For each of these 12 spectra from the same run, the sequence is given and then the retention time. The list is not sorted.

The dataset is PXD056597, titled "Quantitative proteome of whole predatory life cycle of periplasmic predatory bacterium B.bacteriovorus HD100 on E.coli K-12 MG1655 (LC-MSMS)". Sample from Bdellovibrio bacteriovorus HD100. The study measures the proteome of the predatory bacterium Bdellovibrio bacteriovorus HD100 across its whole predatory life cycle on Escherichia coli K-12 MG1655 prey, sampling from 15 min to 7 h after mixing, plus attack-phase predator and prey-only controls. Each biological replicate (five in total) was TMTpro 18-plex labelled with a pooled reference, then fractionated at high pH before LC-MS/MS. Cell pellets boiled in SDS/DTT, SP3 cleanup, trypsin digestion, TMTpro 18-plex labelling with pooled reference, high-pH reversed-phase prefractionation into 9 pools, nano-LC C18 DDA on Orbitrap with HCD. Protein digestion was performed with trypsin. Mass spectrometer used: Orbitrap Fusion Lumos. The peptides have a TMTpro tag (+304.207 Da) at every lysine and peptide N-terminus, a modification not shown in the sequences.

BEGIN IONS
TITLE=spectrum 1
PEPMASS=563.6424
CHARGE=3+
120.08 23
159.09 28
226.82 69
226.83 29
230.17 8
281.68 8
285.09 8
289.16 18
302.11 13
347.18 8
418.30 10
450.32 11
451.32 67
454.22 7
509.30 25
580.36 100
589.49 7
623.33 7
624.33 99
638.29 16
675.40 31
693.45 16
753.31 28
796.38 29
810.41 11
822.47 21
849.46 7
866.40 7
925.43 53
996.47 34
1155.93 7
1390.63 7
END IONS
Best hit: GFDWDAIEK
Match confidence: 99%
Runners-up: nothing close
Labelled peaks:
| m/z | ion |
|---|---|
| 451.32 | y1 |
| 580.36 | y2 |
| 693.45 | y3 |
| 509.30 | b2 |
| 624.33 | b3 |
| 810.41 | b4 |
| 925.43 | b5 |
| 996.47 | b6 |
| 281.68 | y2-H2O^2 |
| 302.11 | DW internal |
| 120.08 | immonium F |
| 159.09 | immonium W |
Retention time: 79.0 min

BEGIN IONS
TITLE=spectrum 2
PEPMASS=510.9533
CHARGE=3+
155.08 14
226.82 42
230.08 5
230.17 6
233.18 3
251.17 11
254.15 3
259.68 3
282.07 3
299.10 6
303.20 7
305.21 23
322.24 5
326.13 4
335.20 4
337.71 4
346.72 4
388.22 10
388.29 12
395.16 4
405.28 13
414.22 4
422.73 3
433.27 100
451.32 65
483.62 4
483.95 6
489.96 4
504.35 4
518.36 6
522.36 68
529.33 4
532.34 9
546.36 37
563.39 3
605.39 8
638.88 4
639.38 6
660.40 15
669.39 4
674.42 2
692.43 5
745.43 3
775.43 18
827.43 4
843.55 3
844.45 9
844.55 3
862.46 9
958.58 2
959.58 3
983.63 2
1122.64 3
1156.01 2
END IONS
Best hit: QINDSM[Oxidation]AK
Match confidence: 99%
Runners-up: nothing close
Labelled peaks:
| m/z | ion |
|---|---|
| 451.32 | y1 |
| 522.36 | y2 |
| 669.39 | y3 |
| 335.20 | y3^2 |
| 433.27 | b1 |
| 546.36 | b2 |
| 660.40 | b3 |
| 775.43 | b4 |
| 862.46 | b5 |
| 504.35 | y2-H2O |
| 605.39 | y3-CH4SO |
| 303.20 | y3-CH4SO^2 |
| 692.43 | y4-CH4SO |
| 529.33 | b2-NH3 |
| 844.45 | b5-H2O |
| 405.28 | a1 |
| 518.36 | a2 |
| 230.08 | ND internal |
| 305.21 | tag ion |
Retention time: 39.4 min

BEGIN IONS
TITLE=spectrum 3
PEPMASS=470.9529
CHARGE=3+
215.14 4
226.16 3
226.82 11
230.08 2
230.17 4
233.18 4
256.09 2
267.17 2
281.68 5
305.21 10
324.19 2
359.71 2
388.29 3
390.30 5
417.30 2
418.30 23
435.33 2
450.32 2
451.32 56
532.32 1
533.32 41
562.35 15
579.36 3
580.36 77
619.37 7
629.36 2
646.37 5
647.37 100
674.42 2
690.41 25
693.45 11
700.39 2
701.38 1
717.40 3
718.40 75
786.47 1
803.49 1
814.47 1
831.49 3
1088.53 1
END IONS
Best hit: IDNALEK
Match confidence: 99%
Runners-up: nothing close
Labelled peaks:
| m/z | ion |
|---|---|
| 451.32 | y1 |
| 226.16 | y1^2 |
| 580.36 | y2 |
| 693.45 | y3 |
| 418.30 | b1 |
| 533.32 | b2 |
| 647.37 | b3 |
| 718.40 | b4 |
| 831.49 | b5 |
| 562.35 | y2-H2O |
| 281.68 | y2-H2O^2 |
| 629.36 | b3-H2O |
| 700.39 | b4-H2O |
| 701.38 | b4-NH3 |
| 814.47 | b5-NH3 |
| 390.30 | a1 |
| 619.37 | a3 |
| 690.41 | a4 |
| 803.49 | a5 |
| 230.08 | DN internal |
| 305.21 | tag ion |
Retention time: 58.7 min

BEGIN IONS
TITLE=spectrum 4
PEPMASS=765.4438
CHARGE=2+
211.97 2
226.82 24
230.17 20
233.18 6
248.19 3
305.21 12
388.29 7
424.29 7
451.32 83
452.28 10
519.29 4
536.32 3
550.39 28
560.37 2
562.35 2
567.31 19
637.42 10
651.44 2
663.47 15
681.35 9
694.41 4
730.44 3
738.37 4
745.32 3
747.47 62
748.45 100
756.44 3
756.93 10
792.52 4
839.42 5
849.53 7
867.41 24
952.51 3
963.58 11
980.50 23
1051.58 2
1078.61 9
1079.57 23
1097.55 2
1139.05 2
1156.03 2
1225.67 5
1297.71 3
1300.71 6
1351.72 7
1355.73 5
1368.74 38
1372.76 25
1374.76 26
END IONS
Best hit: FDNGELVK
Match confidence: 99%
Runners-up: nothing close
Labelled peaks:
| m/z | ion |
|---|---|
| 451.32 | y1 |
| 550.39 | y2 |
| 663.47 | y3 |
| 792.52 | y4 |
| 849.53 | y5 |
| 963.58 | y6 |
| 1078.61 | y7 |
| 452.28 | b1 |
| 567.31 | b2 |
| 681.35 | b3 |
| 738.37 | b4 |
| 867.41 | b5 |
| 980.50 | b6 |
| 1079.57 | b7 |
| 424.29 | a1 |
| 839.42 | a5 |
| 952.51 | a6 |
| 1051.58 | a7 |
| 756.44 | precursor-H2O^2 |
| 756.93 | precursor-NH3^2 |
| 305.21 | tag ion |
Retention time: 63.5 min

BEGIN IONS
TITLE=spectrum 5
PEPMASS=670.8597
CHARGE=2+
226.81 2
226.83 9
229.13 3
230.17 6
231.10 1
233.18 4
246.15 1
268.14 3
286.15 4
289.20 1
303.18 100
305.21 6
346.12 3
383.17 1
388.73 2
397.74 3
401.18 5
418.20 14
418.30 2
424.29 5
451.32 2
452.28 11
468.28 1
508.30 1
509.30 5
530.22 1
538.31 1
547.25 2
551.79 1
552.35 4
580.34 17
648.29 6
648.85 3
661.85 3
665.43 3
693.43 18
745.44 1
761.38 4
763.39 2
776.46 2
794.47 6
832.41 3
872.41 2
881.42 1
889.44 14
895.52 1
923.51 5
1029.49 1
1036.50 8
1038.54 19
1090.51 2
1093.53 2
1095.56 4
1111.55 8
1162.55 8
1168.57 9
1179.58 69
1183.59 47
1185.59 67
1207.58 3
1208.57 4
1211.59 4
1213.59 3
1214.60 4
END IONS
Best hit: FGAITEDGAR
Match confidence: 99%
Runners-up: nothing close
Labelled peaks:
| m/z | ion |
|---|---|
| 246.15 | y2 |
| 303.18 | y3 |
| 418.20 | y4 |
| 547.25 | y5 |
| 648.29 | y6 |
| 761.38 | y7 |
| 832.41 | y8 |
| 889.44 | y9 |
| 452.28 | b1 |
| 509.30 | b2 |
| 580.34 | b3 |
| 693.43 | b4 |
| 794.47 | b5 |
| 923.51 | b6 |
| 1038.54 | b7 |
| 1095.56 | b8 |
| 229.13 | y2-NH3 |
| 286.15 | y3-NH3 |
| 401.18 | y4-NH3 |
| 530.22 | y5-NH3 |
| 872.41 | y9-NH3 |
| 776.46 | b5-H2O |
| 424.29 | a1 |
| 552.35 | a3 |
| 665.43 | a4 |
| 895.52 | a6 |
| 661.85 | precursor-H2O^2 |
| 231.10 | TE internal |
| 346.12 | TED internal |
| 305.21 | tag ion |
Retention time: 56.8 min

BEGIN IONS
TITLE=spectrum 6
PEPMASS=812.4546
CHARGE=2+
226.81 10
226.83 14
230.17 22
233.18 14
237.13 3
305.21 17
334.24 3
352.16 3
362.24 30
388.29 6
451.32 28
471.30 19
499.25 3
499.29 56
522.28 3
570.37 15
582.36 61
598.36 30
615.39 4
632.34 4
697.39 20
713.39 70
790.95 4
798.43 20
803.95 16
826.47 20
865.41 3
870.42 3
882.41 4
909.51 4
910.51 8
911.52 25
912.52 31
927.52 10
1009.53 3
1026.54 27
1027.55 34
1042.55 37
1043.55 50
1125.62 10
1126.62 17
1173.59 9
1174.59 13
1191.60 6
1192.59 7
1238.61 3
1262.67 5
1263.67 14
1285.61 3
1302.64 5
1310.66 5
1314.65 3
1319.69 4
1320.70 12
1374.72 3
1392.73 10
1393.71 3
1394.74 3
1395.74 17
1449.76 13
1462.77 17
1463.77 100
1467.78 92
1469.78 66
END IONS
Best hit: GHVDLTDMK
Match confidence: 99%
Runners-up: nothing close
Labelled peaks:
| m/z | ion |
|---|---|
| 451.32 | y1 |
| 582.36 | y2 |
| 697.39 | y3 |
| 798.43 | y4 |
| 911.52 | y5 |
| 1026.54 | y6 |
| 1125.62 | y7 |
| 1262.67 | y8 |
| 362.24 | b1 |
| 499.29 | b2 |
| 598.36 | b3 |
| 713.39 | b4 |
| 826.47 | b5 |
| 927.52 | b6 |
| 1042.55 | b7 |
| 1173.59 | b8 |
| 1009.53 | y6-NH3 |
| 909.51 | b6-H2O |
| 334.24 | a1 |
| 471.30 | a2 |
| 570.37 | a3 |
| 237.13 | HV internal |
| 352.16 | HVD internal |
| 305.21 | tag ion |
| 1027.55 | y6+i |
| 1174.59 | b8+i |
Retention time: 55.3 min

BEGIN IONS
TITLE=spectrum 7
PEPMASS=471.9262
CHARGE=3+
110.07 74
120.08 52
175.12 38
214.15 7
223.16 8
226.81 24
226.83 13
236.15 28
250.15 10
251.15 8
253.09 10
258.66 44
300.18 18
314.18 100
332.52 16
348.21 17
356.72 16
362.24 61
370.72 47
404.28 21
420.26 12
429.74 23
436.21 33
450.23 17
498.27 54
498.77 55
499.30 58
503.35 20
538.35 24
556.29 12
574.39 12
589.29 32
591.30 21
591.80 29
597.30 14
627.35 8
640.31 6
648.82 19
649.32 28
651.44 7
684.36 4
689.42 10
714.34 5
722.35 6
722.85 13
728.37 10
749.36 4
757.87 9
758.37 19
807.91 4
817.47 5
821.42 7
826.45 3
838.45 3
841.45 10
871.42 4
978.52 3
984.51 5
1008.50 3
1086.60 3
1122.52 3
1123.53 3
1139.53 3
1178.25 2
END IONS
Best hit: VVADQFSSTR
Match confidence: 99%
Runners-up: nothing close
Labelled peaks:
| m/z | ion |
|---|---|
| 175.12 | y1 |
| 450.23 | y4 |
| 597.30 | y5 |
| 404.28 | b1 |
| 503.35 | b2 |
| 574.39 | b3 |
| 689.42 | b4 |
| 817.47 | b5 |
| 120.08 | immonium F |
Retention time: 51.6 min

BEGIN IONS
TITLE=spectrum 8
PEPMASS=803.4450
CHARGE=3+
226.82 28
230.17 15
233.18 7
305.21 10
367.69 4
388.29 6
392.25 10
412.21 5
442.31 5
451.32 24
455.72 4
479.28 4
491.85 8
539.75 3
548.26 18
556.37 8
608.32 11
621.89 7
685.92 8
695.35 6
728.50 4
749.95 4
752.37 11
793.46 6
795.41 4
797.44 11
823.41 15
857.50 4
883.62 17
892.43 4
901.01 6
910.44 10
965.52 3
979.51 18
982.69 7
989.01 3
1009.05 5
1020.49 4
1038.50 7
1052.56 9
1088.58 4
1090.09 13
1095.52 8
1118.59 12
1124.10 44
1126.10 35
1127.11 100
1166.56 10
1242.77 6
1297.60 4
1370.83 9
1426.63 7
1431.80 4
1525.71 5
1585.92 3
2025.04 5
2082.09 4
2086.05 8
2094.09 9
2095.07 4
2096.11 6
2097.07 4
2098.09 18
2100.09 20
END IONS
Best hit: SSESGASQGAMEVKK
Match confidence: 99%
Runners-up: nothing close
Labelled peaks:
| m/z | ion |
|---|---|
| 451.32 | y1 |
| 883.62 | y2 |
| 442.31 | y2^2 |
| 982.69 | y3 |
| 491.85 | y3^2 |
| 556.37 | y4^2 |
| 1242.77 | y5 |
| 621.89 | y5^2 |
| 1370.83 | y7 |
| 685.92 | y7^2 |
| 749.95 | y8^2 |
| 1585.92 | y9 |
| 793.46 | y9^2 |
| 857.50 | y11^2 |
| 901.01 | y12^2 |
| 965.52 | y13^2 |
| 1009.05 | y14^2 |
| 392.25 | b1 |
| 479.28 | b2 |
| 608.32 | b3 |
| 695.35 | b4 |
| 752.37 | b5 |
| 823.41 | b6 |
| 910.44 | b7 |
| 1038.50 | b8 |
| 1095.52 | b9 |
| 1166.56 | b10 |
| 1297.60 | b11 |
| 1426.63 | b12 |
| 1525.71 | b13 |
| 979.51 | b14^2 |
| 892.43 | b7-H2O |
| 1020.49 | b8-H2O |
| 795.41 | a6 |
| 797.44 | precursor-H2O^3 |
| 305.21 | tag ion |
Retention time: 47.0 min

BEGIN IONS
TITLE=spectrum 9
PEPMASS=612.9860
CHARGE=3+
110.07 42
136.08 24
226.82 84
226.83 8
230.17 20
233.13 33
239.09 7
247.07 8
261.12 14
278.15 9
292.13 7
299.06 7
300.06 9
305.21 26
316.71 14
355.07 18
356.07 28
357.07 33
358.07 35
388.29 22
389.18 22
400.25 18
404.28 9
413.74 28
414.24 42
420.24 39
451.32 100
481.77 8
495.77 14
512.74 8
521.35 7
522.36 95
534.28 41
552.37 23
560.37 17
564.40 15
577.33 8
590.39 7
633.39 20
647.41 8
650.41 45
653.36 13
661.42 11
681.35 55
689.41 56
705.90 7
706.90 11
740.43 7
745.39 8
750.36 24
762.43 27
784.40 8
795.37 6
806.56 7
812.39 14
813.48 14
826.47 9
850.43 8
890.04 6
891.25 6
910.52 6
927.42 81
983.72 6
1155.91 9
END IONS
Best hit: DNFMDPYQAK
Match confidence: 99%
Runners-up: nothing close
Labelled peaks:
| m/z | ion |
|---|---|
| 451.32 | y1 |
| 522.36 | y2 |
| 650.41 | y3 |
| 813.48 | y4 |
| 420.24 | b1 |
| 534.28 | b2 |
| 681.35 | b3 |
| 812.39 | b4 |
| 927.42 | b5 |
| 633.39 | y3-NH3 |
| 795.37 | b4-NH3 |
| 653.36 | a3 |
| 784.40 | a4 |
| 389.18 | PYQ internal |
| 136.08 | immonium Y |
| 305.21 | tag ion |
Retention time: 65.7 min

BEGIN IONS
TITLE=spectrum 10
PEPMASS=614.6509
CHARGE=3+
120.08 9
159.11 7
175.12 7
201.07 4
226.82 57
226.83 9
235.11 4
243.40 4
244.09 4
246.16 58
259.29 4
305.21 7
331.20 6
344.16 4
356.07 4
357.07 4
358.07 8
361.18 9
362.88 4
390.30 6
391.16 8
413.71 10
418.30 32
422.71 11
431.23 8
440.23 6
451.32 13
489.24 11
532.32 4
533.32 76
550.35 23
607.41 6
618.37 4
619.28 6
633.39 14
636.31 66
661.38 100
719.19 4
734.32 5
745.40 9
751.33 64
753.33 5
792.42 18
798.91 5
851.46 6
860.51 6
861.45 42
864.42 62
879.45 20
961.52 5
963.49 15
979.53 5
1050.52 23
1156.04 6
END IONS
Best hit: LDQMSVIDFQDAR
Match confidence: 99%
Runners-up: nothing close
Labelled peaks:
| m/z | ion |
|---|---|
| 175.12 | y1 |
| 246.16 | y2 |
| 361.18 | y3 |
| 489.24 | y4 |
| 636.31 | y5 |
| 751.33 | y6 |
| 864.42 | y7 |
| 963.49 | y8 |
| 1050.52 | y9 |
| 418.30 | b1 |
| 533.32 | b2 |
| 661.38 | b3 |
| 792.42 | b4 |
| 879.45 | b5 |
| 344.16 | y3-NH3 |
| 619.28 | y5-NH3 |
| 734.32 | y6-NH3 |
| 861.45 | b5-H2O |
| 390.30 | a1 |
| 633.39 | a3 |
| 851.46 | a5 |
| 244.09 | DQ internal |
| 391.16 | DFQ internal |
| 120.08 | immonium F |
| 305.21 | tag ion |
Retention time: 78.4 min

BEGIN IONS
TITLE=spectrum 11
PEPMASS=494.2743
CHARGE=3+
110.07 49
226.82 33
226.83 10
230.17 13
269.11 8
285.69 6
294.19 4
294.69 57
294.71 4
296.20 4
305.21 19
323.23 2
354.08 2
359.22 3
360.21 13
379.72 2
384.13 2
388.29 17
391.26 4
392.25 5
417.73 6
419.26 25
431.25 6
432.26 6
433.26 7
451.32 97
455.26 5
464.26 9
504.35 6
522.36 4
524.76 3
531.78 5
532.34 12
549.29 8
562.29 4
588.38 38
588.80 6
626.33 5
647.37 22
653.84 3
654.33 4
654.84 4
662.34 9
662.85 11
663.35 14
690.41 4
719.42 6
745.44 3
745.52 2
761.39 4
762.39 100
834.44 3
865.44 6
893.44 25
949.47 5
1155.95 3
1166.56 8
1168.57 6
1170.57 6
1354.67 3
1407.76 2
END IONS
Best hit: NLDDMHK
Match confidence: 99%
Runners-up: nothing close
Labelled peaks:
| m/z | ion |
|---|---|
| 451.32 | y1 |
| 588.38 | y2 |
| 294.69 | y2^2 |
| 719.42 | y3 |
| 360.21 | y3^2 |
| 834.44 | y4 |
| 417.73 | y4^2 |
| 949.47 | y5 |
| 531.78 | y6^2 |
| 419.26 | b1 |
| 532.34 | b2 |
| 647.37 | b3 |
| 762.39 | b4 |
| 893.44 | b5 |
| 391.26 | a1 |
| 504.35 | a2 |
| 865.44 | a5 |
| 269.11 | MH internal |
| 384.13 | DMH internal |
| 110.07 | immonium H |
| 305.21 | tag ion |
Retention time: 46.8 min

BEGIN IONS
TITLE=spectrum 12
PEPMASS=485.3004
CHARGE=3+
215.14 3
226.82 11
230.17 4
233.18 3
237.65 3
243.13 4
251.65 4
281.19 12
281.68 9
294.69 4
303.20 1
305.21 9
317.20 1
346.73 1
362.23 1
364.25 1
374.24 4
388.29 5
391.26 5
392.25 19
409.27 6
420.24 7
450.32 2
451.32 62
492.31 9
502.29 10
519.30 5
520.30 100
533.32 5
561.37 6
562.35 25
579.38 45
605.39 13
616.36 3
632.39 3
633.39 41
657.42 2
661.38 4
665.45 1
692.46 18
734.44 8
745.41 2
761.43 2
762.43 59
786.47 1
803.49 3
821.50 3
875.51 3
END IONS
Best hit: SQIEIQK
Match confidence: 99%
Runners-up: nothing close
Labelled peaks:
| m/z | ion |
|---|---|
| 451.32 | y1 |
| 579.38 | y2 |
| 692.46 | y3 |
| 346.73 | y3^2 |
| 821.50 | y4 |
| 392.25 | b1 |
| 520.30 | b2 |
| 633.39 | b3 |
| 762.43 | b4 |
| 875.51 | b5 |
| 561.37 | y2-H2O |
| 562.35 | y2-NH3 |
| 281.68 | y2-NH3^2 |
| 803.49 | y4-H2O |
| 502.29 | b2-H2O |
| 616.36 | b3-NH3 |
| 745.41 | b4-NH3 |
| 364.25 | a1 |
| 492.31 | a2 |
| 605.39 | a3 |
| 734.44 | a4 |
| 215.14 | IE-CO internal |
| 243.13 | IE internal |
| 305.21 | tag ion |
Retention time: 53.8 min